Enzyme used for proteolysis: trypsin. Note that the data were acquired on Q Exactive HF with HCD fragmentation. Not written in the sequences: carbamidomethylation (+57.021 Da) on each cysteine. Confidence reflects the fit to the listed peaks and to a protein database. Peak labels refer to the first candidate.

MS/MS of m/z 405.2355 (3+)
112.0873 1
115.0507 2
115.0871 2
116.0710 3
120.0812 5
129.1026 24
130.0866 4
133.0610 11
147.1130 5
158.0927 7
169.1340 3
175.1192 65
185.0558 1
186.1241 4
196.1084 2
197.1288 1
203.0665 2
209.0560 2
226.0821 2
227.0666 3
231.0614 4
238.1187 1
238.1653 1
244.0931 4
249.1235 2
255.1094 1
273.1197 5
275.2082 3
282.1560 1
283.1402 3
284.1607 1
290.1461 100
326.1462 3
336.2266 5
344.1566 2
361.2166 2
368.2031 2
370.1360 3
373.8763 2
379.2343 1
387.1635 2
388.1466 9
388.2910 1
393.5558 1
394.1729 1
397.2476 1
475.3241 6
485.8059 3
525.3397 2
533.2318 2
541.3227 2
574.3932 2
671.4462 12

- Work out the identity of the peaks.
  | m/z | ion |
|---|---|
| 129.10 | y1-H2O+ |
| 671.45 | y6+ |
| 475.32 | y4+ |
| 336.23 | y6++ |
| 147.11 | y1+ |
| 244.09 | b2+ |
| 130.09 | y1-NH3+ |
| 485.81 | y9++ |
| 275.21 | y2+ |
| 227.07 | b2-NH3+ |
| 226.08 | b2-H2O+ |
| 574.39 | y5+ |
| 541.32 | y10-NH3++ |
| 238.17 | y4++ |
| 388.29 | y3+ |

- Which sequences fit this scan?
  DQNGKPVSLKK
Confidence in the match: 0.99

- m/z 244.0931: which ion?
  Ion: b2+. m/z: 244.0931. Corresponds to the first 2 residues (DQ), charge 1+.

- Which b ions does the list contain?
  b2.